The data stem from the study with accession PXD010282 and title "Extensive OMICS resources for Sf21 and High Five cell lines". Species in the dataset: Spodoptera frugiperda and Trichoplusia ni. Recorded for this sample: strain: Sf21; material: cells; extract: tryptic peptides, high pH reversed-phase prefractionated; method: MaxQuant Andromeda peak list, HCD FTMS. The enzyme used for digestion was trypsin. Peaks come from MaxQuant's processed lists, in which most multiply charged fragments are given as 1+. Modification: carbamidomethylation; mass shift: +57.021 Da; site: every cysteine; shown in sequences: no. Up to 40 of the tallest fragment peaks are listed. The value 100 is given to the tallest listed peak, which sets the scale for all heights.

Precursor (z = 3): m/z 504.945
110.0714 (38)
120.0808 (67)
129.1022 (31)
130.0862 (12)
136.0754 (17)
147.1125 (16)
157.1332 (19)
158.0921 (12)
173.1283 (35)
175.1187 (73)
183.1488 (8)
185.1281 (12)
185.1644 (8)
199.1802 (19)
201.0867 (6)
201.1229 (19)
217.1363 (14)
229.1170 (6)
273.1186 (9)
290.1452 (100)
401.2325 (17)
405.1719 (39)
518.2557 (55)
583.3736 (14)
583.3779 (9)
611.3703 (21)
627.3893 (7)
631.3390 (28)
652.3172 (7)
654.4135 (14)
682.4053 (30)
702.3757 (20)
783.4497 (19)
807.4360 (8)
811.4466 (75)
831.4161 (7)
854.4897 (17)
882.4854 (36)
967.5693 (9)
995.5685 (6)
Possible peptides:
  MLRPLAEALLDDR, 99%
Modified residues: none
Share of listed intensity explained: 71%
Neutral mass: 1511.813 Da
Stretches of unproven order: M1-R3, P4-L5
Peak assignments: 175.12 (y1), 290.15 (y2), 405.17 (y3), 518.26 (y4), 631.34 (y5), 702.38 (y6), 831.42 (y7), 401.23 (b3), 611.37 (b5), 682.41 (b6), 811.45 (b7), 882.49 (b8), 995.57 (b9), 158.09 (y1-NH3), 273.12 (y2-NH3), 217.14 (a2), 583.37 (a5), 654.41 (a6), 783.45 (a7), 854.49 (a8), 967.57 (a9), 157.13 (int LA-CO), 185.13 (int LA), 201.09 (int AE), 201.12 (int LD-CO), 229.12 (int LD)